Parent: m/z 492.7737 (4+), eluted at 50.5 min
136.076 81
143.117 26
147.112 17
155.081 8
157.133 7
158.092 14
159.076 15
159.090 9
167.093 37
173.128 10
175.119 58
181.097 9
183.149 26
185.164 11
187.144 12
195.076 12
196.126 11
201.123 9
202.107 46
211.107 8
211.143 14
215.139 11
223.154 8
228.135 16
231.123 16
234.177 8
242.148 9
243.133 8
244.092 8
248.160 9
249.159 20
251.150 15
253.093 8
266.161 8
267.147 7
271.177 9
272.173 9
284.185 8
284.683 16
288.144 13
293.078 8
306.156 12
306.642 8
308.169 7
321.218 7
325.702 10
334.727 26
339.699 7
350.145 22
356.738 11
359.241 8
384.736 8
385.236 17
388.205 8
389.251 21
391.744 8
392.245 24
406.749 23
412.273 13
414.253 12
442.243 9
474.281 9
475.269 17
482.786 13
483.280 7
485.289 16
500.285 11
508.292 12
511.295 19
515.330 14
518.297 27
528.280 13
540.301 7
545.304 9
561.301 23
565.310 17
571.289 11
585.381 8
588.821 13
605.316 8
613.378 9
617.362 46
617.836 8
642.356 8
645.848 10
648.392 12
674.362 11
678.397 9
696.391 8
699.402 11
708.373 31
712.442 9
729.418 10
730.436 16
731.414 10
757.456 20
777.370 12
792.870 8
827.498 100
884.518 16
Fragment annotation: 175.119 y1 | 389.251 y3 | 518.297 y4 | 617.362 y5 | 730.436 y6 | 827.498 y7 | 414.253 y7^2 | 482.786 y8^2 | 540.301 y9^2 | 588.821 y10^2 | 645.848 y11^2 | 565.310 b4 | 678.397 b5 | 339.699 b5^2 | 571.289 b9^2 | 158.092 y1-NH3 | 271.177 y2-NH3 | 500.285 y4-H2O | 712.442 y6-H2O | 306.156 b2-NH3 | 388.205 b6-NH3^2 | 350.145 int. PDH
Peptide candidates: {"[Carbamidomethyl]-KHLEINPDHPIVETLR": "very low", "KHLE[Carbamidomethyl]INPDHPIVETLR": "very low", "KH[Carbamidomethyl]LEINPDHPIVETLR": "very low"}
The fragments leave the site open.
Precursor neutral mass: 1967.066 Da

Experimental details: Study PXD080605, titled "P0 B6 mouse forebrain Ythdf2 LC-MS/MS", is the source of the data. Species sampled: Mus musculus. The study identifies proteins that interact with the m6A reader Ythdf2 in newborn (P0) mouse forebrain, and asks how m6A loss changes these interactions. Forebrain lysates from Mettl14 Nestin-Cre conditional knockout and wild-type mice were immunoprecipitated with an anti-Ythdf2 antibody or with control IgG, and the bound proteins were analysed by LC-MS/MS. Sample details: strain: C57BL/6; material: forebrain; time: postnatal day 0; genotype: wild type; treatment: Ythdf2 antibody pull-down; extract: co-immunoprecipitation, in-gel digest. The proteins were cleaved with trypsin. Instrument = Q Exactive Plus; fragmentation = HCD.